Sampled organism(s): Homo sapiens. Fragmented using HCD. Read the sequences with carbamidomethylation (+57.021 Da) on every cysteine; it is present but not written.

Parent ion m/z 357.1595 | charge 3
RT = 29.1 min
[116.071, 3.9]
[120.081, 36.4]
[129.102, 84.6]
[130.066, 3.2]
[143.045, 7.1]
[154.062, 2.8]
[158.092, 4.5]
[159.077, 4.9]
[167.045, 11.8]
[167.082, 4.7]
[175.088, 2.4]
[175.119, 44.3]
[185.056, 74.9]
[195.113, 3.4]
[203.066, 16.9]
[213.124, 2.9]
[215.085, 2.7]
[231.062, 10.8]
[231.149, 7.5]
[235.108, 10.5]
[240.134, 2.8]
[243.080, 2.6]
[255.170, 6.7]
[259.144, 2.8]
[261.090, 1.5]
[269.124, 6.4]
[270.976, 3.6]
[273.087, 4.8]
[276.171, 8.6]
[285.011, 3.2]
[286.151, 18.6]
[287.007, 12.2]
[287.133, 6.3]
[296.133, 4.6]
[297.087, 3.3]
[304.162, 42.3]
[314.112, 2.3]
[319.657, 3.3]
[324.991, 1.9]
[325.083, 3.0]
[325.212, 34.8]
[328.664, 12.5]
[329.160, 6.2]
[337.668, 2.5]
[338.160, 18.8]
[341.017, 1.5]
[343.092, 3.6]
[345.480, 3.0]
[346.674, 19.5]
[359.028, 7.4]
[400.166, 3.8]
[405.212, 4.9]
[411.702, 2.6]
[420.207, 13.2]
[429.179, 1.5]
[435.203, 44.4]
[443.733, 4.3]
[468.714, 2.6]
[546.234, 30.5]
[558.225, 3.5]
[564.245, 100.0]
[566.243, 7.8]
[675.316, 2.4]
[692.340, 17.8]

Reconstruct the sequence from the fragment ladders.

Precursor neutral mass is 1068.457 Da (m/z 357.1595, charge state 3+).

y series, read from the C-terminus, starting from water plus a proton (19.018):
y1 175.119: +156.101 = R
y2 304.162: +129.043 = E
y3 435.203: +131.041 = M
y4 564.245: +129.042 = E
y5 692.340: +128.095 = K
From the final y ion to the whole peptide (MH+): 377.12 = a gap, not read here

Result: (377.12 Da)KEMER, incomplete where a mass is shown.

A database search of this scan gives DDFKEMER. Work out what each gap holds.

377.12 = DDF (calculated 377.122)
The whole peptide comes to 1068.455 Da, against 1068.457 measured.

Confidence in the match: 99%
Marked peaks:
564.245	y4
435.203	y3
175.119	y1
304.162	y2
120.081	imm(F)
546.234	y4-H2O
346.674	y5²⁺
338.160	y5-NH3²⁺
286.151	y2-H2O
692.340	y5
203.066	a2
420.207	y6²⁺
231.062	b2
276.171	FK internal
287.133	y2-NH3
405.212	FKE internal
158.092	y1-NH3
468.714	y7-H2O²⁺
243.080	EM-H2O internal
337.668	y5-H2O²⁺
675.316	y5-NH3
261.090	EM internal